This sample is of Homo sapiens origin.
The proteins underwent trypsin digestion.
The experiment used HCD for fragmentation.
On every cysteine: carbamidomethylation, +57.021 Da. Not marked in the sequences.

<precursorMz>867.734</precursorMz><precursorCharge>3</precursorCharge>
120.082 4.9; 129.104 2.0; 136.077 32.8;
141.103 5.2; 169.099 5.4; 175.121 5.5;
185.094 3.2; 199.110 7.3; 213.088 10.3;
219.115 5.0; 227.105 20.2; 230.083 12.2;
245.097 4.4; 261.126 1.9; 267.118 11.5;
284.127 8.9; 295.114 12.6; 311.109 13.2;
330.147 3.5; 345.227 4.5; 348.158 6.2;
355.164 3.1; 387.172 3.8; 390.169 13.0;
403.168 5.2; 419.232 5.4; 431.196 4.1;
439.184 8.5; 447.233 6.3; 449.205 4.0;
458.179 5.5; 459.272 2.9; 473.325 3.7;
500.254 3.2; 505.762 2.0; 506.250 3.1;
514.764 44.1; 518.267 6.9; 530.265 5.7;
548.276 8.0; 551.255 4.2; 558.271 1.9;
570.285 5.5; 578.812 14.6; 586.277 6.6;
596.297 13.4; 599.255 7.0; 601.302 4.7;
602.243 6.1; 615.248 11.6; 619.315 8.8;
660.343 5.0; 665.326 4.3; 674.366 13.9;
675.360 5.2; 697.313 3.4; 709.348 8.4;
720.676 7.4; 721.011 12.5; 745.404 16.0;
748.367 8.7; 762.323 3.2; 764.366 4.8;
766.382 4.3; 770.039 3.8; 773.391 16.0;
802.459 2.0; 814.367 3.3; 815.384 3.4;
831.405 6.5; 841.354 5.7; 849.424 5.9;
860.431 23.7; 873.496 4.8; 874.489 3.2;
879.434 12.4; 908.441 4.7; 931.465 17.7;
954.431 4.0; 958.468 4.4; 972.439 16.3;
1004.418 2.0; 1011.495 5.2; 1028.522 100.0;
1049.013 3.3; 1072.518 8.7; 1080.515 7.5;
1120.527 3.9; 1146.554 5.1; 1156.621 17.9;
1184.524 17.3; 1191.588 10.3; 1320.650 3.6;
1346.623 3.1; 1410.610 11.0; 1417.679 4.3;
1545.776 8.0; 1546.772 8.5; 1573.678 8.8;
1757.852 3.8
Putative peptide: KYM(ox)FPMGTPDPEYPADASQNGIR
Reliability: 70%
Alternative assignments: KYMFPM(ox)GTPDPEYPADASQNGIR (confidence 25%)
These differ only in where the modification sits.
Protein match: Intestinal-type alkaline phosphatase (ALPI, P09923) | Residues: 224-246
Identified fragments, taking the likeliest candidate: imm. F = 120.082, imm. Y = 136.077, int(PA-CO) = 141.103, int(PA) = 169.099, y1 = 175.121, int(PD-CO) = 185.094, int(TP) = 199.110, int(PD) = 213.088, int(PE) = 227.105, int(YP) = 261.126, int(M(ox)F-CO) = 267.118, int(PAD) = 284.127, int(M(ox)F) = 295.114, int(YM(ox)) = 311.109, y3 = 345.227, int(PADA) = 355.164, int(PMGT) = 387.172, int(PEY) = 390.169, int(PDPE) = 439.184, int(YM(ox)F) = 458.179, y4 = 459.272, y10-H2O^2 = 505.762, y10-NH3^2 = 506.250, y10^2 = 514.764, b4 = 586.277, y11^2 = 596.297, int(PMGTPD) = 599.255, b5-H2O = 665.326, y6 = 674.366, y13^2 = 709.348, y7 = 745.404, b6 = 814.367, y15^2 = 815.384, y8 = 860.431, b8-CH4SO = 908.441, y9 = 931.465, b8-H2O = 954.431, b8 = 972.439, y10-NH3 = 1011.495, y10 = 1028.522, b10-CH4SO = 1120.527, b10 = 1184.524, y11 = 1191.588, b12-CH4SO = 1346.623, b12 = 1410.610, y13 = 1417.679, b13 = 1573.678